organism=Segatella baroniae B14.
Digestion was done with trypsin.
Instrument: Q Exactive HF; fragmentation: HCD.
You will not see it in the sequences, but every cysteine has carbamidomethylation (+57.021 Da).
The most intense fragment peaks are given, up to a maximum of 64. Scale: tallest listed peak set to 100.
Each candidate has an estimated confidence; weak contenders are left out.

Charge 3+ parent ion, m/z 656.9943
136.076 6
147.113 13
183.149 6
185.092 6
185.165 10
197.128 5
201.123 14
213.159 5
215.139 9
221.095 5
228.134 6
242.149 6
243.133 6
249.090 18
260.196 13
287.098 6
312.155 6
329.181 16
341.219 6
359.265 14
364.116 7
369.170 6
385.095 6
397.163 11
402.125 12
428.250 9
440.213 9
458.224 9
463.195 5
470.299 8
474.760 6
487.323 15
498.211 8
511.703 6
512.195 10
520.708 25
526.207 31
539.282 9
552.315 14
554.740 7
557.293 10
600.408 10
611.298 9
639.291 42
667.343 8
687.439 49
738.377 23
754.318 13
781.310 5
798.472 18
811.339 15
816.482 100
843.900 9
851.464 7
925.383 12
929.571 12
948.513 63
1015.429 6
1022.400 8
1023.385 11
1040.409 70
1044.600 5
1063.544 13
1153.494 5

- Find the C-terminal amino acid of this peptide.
  Lysine (K)

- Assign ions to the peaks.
  816.48 is y7; 1040.41 is b10; 687.44 is y6; 639.29 is b6; 526.21 is b5; 520.71 is b10²⁺; 798.47 is y7-H2O; 329.18 is int(SIQ); 811.34 is b8; 487.32 is y4; 359.27 is y3; 201.12 is int(SI); 147.11 is y1; 754.32 is b7; 260.20 is y2; 929.57 is y8; 925.38 is b9; 402.13 is int(N[+0.9840]GND); 397.16 is b4; 1023.39 is b10-NH3; 600.41 is y5; 185.17 is int(VL-CO); 512.20 is b10-NH3²⁺; 458.22 is int(ESIQ); 215.14 is int(EL-CO); 428.25 is int(SIQV); 611.30 is a6; 1022.40 is b10-H2O; 470.30 is y4-NH3; 498.21 is a5; 243.13 is int(EL); 369.17 is a4; 242.15 is int(IQ); 287.10 is int(N[+0.9840]GN); 341.22 is int(IQV); 228.13 is int(QV); 511.70 is b10-H2O²⁺; 463.20 is b9²⁺; 213.16 is int(VL); 1153.49 is b11; 1044.60 is y9

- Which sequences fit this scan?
  AGMHELN[+0.9840]GNDIESIQVLK - high, 99%

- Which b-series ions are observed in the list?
  b4, b5, b6, b7, b8, b9, b10 and b11.

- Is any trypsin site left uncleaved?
  None present.

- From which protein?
  TonB-dependent outer membrane receptor (PBR_2400, D8DUK7), residues 172 to 189.

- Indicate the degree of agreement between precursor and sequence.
  The error is -0.6 ppm, given a calculated m/z of 656.9947.